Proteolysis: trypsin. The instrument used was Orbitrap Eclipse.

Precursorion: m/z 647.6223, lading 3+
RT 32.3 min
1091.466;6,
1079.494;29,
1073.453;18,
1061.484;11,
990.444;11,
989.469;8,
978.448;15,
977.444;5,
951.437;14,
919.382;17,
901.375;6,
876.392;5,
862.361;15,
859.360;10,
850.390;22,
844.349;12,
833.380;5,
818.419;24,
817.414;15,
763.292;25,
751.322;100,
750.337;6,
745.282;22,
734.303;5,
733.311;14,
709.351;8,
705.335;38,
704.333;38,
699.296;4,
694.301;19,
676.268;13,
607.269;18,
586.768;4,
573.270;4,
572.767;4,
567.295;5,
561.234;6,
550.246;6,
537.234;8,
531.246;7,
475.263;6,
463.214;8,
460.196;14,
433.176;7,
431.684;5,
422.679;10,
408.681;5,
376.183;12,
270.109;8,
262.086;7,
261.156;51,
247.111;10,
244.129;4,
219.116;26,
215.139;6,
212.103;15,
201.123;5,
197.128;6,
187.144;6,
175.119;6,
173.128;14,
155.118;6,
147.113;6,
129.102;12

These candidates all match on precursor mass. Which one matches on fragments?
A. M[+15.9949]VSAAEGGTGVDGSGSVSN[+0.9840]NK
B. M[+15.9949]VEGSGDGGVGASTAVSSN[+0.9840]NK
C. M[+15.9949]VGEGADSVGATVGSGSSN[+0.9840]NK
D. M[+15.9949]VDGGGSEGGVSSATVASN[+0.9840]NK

C (M[+15.9949]VGEGADSVGATVGSGSSN[+0.9840]NK).

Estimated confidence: near certain, 98%
Peak identities:
147.113  y1 +K
261.156  y2 +N
376.183  y3 +N[+0.9840]
463.214  y4 +S
550.246  y5 +S
607.269  y6 +G
694.301  y7 +S
751.322  y8 +G
850.390  y9 +V
951.437  y10 +T
1079.494  y12 +GA
247.111  b2 +M[+15.9949]V
433.176  b4 +GE
561.234  b6 +GA
763.292  b8 +DS
862.361  b9 +V
919.382  b10 +G
1091.466  b12 +AT
129.102  y1-H2O
244.129  y2-NH3
733.311  y8-H2O
734.303  y8-NH3
1061.484  y12-H2O
531.246  y12-H2O++
699.296  b8-CH4SO
745.282  b8-H2O
844.349  b9-H2O
901.375  b10-H2O
1073.453  b12-H2O
219.116  a2
173.128  TV-CO internal
201.123  TV internal